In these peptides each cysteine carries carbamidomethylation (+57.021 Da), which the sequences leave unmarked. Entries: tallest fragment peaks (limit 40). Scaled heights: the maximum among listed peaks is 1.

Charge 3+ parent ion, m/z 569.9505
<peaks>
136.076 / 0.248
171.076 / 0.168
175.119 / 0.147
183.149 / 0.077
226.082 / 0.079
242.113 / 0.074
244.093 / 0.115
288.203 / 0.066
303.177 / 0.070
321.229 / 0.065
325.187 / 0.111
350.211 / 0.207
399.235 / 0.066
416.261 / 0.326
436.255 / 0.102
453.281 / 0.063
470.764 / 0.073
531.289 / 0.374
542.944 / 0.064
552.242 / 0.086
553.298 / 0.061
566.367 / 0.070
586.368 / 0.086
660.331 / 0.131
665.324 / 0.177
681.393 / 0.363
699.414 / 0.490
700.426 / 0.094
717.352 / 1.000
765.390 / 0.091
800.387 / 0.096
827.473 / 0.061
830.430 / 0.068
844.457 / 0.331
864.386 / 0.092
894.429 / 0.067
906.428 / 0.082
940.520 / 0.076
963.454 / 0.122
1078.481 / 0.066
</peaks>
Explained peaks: 175.119 y1, 288.203 y2, 416.261 y3, 531.289 y4, 660.331 y5, 717.352 y6, 864.386 y7, 453.281 b4, 566.367 b5, 681.393 b6, 844.457 b7, 399.235 y3-NH3, 800.387 y7-CH4SO, 963.454 y8-CH4SO, 1078.481 y9-CH4SO, 321.229 b3-H2O, 436.255 b4-NH3, 244.093 internal DQ, 325.187 internal PLN, 553.298 internal PLNID, 136.076 imm(Y)
What it could be:
1. KPLNIDYM(ox)GEDQLR, probability 99%
Modifications: oxidation on M8
Chemical formula: C73H118N20O25S
Mass error: -0.1 ppm
Explained intensity: 65%
Bond coverage: 10 of 13
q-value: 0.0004
Species: Mus musculus
Measured neutral mass: 1706.830 Da
Stretches of unproven order: K1-N4

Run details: Species: Mus musculus. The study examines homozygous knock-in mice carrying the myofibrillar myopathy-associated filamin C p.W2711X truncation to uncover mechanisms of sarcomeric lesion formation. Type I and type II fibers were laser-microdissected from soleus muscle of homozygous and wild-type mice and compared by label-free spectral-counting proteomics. Sample conditions: material: soleus muscle fiber sarcoplasm, laser-microdissected; extract: tryptic digest. Peptides were generated by digestion with trypsin. Acquisition instrument: Q Exactive.